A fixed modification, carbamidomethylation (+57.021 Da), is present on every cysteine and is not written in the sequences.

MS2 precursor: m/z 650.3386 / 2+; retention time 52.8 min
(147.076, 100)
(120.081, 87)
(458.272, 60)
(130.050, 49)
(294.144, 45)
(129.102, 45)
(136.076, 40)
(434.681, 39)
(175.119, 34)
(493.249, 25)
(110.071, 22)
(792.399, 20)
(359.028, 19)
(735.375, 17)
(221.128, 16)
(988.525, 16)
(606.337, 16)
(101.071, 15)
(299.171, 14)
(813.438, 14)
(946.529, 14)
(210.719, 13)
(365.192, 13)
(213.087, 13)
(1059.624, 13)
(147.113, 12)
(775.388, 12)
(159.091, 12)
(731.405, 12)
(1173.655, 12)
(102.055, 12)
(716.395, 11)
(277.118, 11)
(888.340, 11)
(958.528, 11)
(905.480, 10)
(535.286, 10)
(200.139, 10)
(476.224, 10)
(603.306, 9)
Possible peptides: {"LNHQLEGLTFQ": "firm, 99%"}
Modified residues: none; Formula: C58H90N16O18; Theoretical neutral mass: 1298.6619 Da; Precursor mass error: +0.6 ppm; Explained intensity: 52%; Bond coverage: 8 of 10; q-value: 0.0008; From protein: Apolipoprotein A-IV (APOA4, P06727); Termini: one end was not made by the enzyme; Order not shown by the fragments: L1-H3
Matched peaks: y1 = 147.076; y2 = 294.144; b3 = 365.192; b4 = 493.249; b5 = 606.337; b6 = 735.375; b7 = 792.399; b8 = 905.480; y1-NH3 = 130.050; y2-NH3 = 277.118; b4-NH3 = 476.224; b9-H2O = 988.525; a2 = 200.139; imm. Q = 101.071; imm. E = 102.055; imm. H = 110.071; imm. F = 120.081

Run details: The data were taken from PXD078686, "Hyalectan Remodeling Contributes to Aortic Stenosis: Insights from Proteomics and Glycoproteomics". Organism: Homo sapiens. Sample conditions: material: aortic valve leaflet; extract: 4 M guanidine hydrochloride extract (core matrisome), deglycosylated. The digesting enzyme was trypsin. The mass spectrometer used was Q Exactive HF, with HCD as the fragmentation method.